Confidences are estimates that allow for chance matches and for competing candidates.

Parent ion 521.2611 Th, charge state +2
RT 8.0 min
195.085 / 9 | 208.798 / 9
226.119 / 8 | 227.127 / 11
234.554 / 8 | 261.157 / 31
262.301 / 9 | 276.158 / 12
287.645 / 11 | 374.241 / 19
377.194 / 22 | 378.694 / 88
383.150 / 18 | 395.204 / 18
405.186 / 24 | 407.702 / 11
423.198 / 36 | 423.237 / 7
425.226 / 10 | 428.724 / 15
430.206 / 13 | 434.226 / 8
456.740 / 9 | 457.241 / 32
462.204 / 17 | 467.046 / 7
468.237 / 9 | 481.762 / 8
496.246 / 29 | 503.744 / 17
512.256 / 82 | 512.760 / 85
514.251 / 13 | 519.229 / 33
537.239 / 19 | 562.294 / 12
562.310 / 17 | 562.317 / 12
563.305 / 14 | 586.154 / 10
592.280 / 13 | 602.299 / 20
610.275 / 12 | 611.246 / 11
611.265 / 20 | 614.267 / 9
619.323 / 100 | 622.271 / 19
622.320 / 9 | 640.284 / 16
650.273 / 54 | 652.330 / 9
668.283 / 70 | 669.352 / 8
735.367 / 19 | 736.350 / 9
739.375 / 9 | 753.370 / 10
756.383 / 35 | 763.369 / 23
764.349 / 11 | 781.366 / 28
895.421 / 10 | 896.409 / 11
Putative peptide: EGVHGGMINK, probability 99%
Mass error: +0.3 ppm; Precursor neutral mass: 1040.508 Da; Order taken from the database: G2-V3, N9-K10
Interpreted peaks:
  261.157 y(2)
  374.241 y(3)
  619.323 y(6)
  756.383 y(7)
  378.694 y(7)++
  456.740 y(9)++
  423.198 b(4)
  537.239 b(6)
  668.283 b(7)
  781.366 b(8)
  602.299 y(6)-NH3
  405.186 b(4)-H2O
  519.229 b(6)-H2O
  650.273 b(7)-H2O
  395.204 a(4)
  640.284 a(7)
  753.370 a(8)
  512.256 precursor-H2O++
  383.150 HGGM internal
  512.760 precursor-H2O++ M+1

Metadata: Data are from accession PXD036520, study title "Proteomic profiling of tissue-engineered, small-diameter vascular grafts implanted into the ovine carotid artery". Material from Ovis aries was analysed. Digestion protease: trypsin. Run on timsTOF Pro.